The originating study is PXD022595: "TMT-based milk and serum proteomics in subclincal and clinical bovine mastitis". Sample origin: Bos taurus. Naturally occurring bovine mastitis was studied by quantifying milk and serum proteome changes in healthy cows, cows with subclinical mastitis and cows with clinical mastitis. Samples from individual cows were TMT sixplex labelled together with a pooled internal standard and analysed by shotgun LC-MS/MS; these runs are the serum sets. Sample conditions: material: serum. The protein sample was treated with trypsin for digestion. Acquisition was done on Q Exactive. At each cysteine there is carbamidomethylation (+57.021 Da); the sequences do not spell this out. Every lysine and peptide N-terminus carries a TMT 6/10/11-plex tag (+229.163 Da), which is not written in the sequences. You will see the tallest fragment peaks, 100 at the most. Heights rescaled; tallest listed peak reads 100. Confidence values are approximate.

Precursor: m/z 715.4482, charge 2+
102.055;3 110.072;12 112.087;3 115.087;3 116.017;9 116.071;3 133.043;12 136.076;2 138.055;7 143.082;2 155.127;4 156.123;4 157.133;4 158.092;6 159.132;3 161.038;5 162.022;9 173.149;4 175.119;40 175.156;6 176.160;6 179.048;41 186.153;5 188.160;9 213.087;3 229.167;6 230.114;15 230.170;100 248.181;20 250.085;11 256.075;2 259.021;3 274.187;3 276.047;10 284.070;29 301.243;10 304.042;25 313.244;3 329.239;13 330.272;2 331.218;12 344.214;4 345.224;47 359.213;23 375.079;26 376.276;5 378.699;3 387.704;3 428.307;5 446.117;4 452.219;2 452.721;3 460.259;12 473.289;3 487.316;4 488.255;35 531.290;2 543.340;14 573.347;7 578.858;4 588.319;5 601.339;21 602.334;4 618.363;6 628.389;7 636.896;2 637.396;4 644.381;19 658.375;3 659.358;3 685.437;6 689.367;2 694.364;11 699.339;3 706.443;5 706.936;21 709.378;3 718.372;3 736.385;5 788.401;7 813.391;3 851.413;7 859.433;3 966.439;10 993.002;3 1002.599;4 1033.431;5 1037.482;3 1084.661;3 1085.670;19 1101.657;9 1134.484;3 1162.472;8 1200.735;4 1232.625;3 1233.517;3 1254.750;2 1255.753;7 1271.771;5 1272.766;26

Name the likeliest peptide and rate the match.
VVNKADAVR
Chance of being right: 99%

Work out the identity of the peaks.
imm(R-NH3) (112.087); y1-NH3 (158.092); y1 (175.119); intact tag (230.170); y2 (274.187); a1 (301.243); b1 (329.239); y3 (345.224); b2 (428.307); y5 (531.290); b6++ (543.340); b7++ (578.858); b8++ (628.389); int NKAD (658.375); parent-H2O++ (706.443); parent-NH3++ (706.936); y7 (1002.599); b6 (1085.670); y8 (1101.657)

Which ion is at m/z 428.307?
That peak, m/z 428.307, is b2: the first 2 residues (VV), charge 1+.

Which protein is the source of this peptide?
Inter-alpha-trypsin inhibitor heavy chain H4 (ITIH4, Q3T052), residues 58 to 66.

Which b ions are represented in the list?
b1, b2, b6, b7 and b8.